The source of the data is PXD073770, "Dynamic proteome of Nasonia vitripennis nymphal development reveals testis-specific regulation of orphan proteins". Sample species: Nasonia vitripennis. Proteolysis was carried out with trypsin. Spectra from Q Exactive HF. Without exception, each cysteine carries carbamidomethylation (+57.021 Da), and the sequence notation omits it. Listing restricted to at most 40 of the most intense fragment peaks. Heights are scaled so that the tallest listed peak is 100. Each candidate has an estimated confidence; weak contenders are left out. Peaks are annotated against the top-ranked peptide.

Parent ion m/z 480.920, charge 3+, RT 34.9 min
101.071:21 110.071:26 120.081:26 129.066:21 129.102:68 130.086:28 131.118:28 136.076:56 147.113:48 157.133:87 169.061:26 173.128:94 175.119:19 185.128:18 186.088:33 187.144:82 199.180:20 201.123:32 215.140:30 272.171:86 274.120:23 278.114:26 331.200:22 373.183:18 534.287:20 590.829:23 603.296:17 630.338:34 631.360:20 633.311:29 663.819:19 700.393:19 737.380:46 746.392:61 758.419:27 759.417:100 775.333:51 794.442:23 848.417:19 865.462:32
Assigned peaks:
y1	147.113
y3	331.200
y7	794.442
y8	865.462
b2	186.088
y1-H2O	129.102
y1-NH3	130.086
b2-NH3	169.061
Q immonium	101.071
F immonium	120.081
Y immonium	136.076
Assignment: GQYNLATSKFPSK
Estimated confidence: 0.90
PTMs: none
Matched intensity: 26%
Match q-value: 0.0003
From protein: Xaa-Pro aminopeptidase ApepP (100115136, A0A7M7G1Z4)
Protein positions: 445-457
Organism: Nasonia vitripennis
Precursor neutral mass: 1439.738 Da
Residues whose order the peaks leave open: G1-Q2, Y3-L5, T7-F10, P11-S12